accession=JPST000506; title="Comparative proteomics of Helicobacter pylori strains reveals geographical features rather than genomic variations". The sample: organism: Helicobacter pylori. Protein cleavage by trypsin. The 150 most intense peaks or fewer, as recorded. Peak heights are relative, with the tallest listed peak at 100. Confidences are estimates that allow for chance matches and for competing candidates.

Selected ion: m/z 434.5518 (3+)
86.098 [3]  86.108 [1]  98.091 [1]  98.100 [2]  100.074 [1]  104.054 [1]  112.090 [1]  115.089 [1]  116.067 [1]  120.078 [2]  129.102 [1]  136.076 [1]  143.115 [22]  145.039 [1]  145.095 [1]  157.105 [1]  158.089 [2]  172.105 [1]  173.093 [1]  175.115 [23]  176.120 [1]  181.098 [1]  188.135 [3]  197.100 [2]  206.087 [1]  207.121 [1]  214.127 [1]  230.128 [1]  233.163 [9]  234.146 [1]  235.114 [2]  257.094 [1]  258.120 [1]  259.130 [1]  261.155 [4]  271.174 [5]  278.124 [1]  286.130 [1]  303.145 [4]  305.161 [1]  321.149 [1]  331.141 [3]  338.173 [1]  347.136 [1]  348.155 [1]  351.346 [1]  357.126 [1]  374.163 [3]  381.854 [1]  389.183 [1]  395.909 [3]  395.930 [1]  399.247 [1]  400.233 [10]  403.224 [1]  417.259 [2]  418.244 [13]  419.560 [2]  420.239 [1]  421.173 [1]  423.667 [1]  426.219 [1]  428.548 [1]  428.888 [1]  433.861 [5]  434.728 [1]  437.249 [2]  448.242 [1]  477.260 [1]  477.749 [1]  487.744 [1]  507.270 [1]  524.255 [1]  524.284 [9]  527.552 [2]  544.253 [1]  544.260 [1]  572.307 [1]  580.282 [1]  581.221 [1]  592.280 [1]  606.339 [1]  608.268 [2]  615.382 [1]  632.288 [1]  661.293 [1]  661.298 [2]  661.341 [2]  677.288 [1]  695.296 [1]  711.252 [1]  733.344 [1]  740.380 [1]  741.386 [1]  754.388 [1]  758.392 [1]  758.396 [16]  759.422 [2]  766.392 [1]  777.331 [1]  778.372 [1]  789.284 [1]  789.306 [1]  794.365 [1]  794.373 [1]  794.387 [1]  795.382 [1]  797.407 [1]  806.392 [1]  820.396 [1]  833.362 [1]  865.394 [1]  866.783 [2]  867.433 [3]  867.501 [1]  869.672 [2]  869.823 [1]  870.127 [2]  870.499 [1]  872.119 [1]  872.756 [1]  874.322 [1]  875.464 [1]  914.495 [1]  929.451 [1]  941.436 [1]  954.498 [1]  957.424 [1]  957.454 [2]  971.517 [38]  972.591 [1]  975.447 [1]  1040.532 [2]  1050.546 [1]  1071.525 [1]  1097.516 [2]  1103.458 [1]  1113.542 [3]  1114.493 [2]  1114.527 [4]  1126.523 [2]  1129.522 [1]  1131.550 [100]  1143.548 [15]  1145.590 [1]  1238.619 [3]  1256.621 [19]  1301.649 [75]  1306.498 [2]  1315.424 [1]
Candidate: [+57.0215]-IC[+57.0215]GRPHSVYR (prob. 65%)
Fragment matches:
- 86.098: L/I immonium
- 136.076: Y immonium
- 143.115: a1
- 158.089: y1-NH3
- 303.145: a2
- 331.141: b2
- 374.163: internal C[+57.0215]GR
- 428.548: prec-H2O³⁺
- 428.888: prec-NH3³⁺
- 437.249: y3
- 448.242: internal GRPH
- 477.260: y8-H2O²⁺
- 477.749: y8-NH3²⁺
- 524.284: y4
- 544.260: b4
- 661.341: y5
- 740.380: y6-H2O
- 758.396: y6
- 778.372: b6
- 865.394: b7
- 914.495: y7
- 954.498: y8-NH3
- 971.517: y8
- 1113.542: y9-H2O
- 1114.527: y9-NH3
- 1131.550: y9
- 1301.649: prec